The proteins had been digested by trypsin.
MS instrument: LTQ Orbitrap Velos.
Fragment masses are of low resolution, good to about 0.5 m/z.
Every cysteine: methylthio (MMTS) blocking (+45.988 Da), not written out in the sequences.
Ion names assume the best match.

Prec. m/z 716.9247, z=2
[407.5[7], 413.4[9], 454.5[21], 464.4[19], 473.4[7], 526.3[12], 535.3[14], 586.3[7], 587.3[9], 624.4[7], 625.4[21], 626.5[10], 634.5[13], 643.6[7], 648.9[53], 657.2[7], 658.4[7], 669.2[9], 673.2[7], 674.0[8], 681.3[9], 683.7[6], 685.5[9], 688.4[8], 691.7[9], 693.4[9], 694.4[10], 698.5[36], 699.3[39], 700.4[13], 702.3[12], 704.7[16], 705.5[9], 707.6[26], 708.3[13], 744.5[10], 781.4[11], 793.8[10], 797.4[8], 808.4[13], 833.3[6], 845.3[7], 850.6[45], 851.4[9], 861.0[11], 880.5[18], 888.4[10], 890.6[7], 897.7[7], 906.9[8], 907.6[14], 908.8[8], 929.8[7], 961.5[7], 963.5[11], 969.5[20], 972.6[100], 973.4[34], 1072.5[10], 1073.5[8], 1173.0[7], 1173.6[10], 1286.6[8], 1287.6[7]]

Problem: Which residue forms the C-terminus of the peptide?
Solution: The residue is lysine (K).

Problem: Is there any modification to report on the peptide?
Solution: Yes; acetylation on the N-terminus.

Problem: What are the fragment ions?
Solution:
* 454.5 = y9^2+
* 464.4 = y4
* 526.3 = b5
* 535.3 = y5
* 625.4 = b6
* 626.5 = b6 iso1
* 634.5 = y6
* 694.4 = b7-H2O
* 781.4 = b8-H2O
* 808.4 = y8
* 880.5 = b9-H2O
* 907.6 = y9
* 969.5 = b10
* 1173.6 = b12

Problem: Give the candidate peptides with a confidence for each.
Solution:
#1 (+42.01)-SVLALVSSVAGFIK	99%

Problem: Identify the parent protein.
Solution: Innexin (inx, A0A9P0EVA7), residues 2 to 15.

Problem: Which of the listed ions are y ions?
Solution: y4, y5, y6, y8 and y9.

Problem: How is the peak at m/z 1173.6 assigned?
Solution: That peak, m/z 1173.6, is b12: the first 12 residues (SVLALVSSVAGF), charge 1+.